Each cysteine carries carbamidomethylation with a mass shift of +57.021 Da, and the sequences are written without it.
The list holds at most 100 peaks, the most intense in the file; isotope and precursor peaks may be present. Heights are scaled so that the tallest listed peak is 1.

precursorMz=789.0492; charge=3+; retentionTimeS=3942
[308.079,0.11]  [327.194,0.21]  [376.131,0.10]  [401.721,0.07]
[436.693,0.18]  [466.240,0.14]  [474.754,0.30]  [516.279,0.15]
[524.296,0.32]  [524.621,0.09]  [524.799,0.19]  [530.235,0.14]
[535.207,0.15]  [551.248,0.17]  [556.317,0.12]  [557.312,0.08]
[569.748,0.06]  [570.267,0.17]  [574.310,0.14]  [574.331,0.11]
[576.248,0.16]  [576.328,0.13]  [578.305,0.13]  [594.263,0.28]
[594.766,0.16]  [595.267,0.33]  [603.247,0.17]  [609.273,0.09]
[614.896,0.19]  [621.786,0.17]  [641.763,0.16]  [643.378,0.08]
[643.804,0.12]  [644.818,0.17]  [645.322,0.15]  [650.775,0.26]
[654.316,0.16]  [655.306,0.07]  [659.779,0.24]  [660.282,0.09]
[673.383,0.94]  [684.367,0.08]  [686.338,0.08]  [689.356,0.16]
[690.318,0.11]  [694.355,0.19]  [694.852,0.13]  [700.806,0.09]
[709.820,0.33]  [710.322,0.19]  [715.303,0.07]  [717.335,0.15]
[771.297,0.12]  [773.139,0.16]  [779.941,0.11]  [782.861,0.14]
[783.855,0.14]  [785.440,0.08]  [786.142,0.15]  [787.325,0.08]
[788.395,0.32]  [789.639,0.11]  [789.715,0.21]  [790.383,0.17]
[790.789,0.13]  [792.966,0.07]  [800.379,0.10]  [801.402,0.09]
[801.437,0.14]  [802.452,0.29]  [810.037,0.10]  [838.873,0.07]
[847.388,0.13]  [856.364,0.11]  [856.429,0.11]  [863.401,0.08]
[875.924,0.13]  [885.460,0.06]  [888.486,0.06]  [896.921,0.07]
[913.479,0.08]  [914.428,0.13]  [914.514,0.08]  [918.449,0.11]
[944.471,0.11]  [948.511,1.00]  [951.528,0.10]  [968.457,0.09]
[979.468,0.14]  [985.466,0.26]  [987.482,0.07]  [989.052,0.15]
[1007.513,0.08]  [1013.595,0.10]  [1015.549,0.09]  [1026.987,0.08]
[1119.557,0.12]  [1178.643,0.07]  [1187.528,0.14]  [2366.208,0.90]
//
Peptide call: EAIDTRNNADSMVFQVENALK (0.99)
Mods: none
Formula: C99H161N29O36S
Theoretical neutral mass: 2364.1380 Da
Mass error: -5.2 ppm
Share of listed intensity explained: 35%
Precursor neutral mass: 2364.126 Da
Fragment assignments:
y8-NH3^2 466.24
y8^2 474.75
y9^2 524.30
y9^2 isotope 524.80
b5 530.24
y5-H2O 556.32
y5 574.31
b11^2 594.26
b11^2 isotope 594.77
b12-H2O^2 650.78
b12^2 659.78
b12^2 isotope 660.28
y6 673.38
b6 686.34
b13-NH3^2 700.81
b14^2 782.86
b7 800.38
y7 801.44
b8 914.43
y16^2 918.45
y8 948.51
b9-NH3 968.46
b9 985.47
y10 1178.64
b11 1187.53

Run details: Protease: trypsin.